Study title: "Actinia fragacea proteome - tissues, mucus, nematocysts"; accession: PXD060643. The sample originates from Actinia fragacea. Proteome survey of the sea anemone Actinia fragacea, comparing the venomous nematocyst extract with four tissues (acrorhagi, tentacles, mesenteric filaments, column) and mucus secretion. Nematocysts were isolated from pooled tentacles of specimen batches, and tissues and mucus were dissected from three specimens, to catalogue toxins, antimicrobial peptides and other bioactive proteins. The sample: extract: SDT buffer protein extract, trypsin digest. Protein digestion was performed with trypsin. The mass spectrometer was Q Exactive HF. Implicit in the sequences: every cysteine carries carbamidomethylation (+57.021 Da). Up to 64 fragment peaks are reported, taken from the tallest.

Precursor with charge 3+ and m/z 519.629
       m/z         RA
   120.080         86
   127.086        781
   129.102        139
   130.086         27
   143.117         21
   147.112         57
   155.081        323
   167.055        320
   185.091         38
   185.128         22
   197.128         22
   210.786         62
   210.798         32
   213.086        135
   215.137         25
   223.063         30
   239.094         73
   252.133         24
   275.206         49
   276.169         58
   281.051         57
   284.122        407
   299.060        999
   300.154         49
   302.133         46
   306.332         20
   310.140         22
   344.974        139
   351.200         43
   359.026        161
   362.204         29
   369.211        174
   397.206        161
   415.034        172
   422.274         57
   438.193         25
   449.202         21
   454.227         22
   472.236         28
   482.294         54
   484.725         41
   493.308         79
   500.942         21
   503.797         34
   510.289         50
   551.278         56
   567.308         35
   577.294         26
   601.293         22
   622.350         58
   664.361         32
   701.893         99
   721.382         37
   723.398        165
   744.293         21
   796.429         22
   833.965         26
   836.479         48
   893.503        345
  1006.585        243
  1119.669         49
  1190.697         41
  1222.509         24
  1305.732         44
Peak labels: y1 = 147.112 | y2 = 275.206 | y3 = 422.274 | y4 = 493.308 | y5 = 622.350 | y6 = 723.398 | y6^2 = 362.204 | y7 = 836.479 | y8 = 893.503 | y9 = 1006.585 | y9^2 = 503.797 | y10 = 1119.669 | y11 = 1190.697 | y12 = 1305.732 | y13^2 = 701.893 | b2 = 155.081 | b3 = 252.133 | b5 = 438.193 | b6 = 551.278 | b7 = 664.361 | b8 = 721.382 | y1-H2O = 129.102 | y1-NH3 = 130.086 | a2 = 127.086 | int. PD-CO = 185.091 | int. AI = 185.128 | int. IT-H2O = 197.128 | int. PD = 213.086 | int. IT = 215.137 | int. FK = 276.169 | int. PDA = 284.122 | int. DAI = 300.154 | int. TEA = 302.133 | int. PPD = 310.140 | int. PDAI = 397.206 | int. TEAF = 449.202 | int. PDAIL = 510.289 | int. PDAILG = 567.308 | imm. F = 120.080
Plausible peptides:
- GPPDAILGITEAFKK (prob. 99%)
Modifications: none; Chemical formula: C72H117N17O21; Theoretical neutral mass: 1555.8610 Da; Explained intensity: 61%; Bonds covered: 13 of 14; Measured neutral mass: 1555.865 Da; Termini: one end was not made by the enzyme; Order taken from the database: G1-P2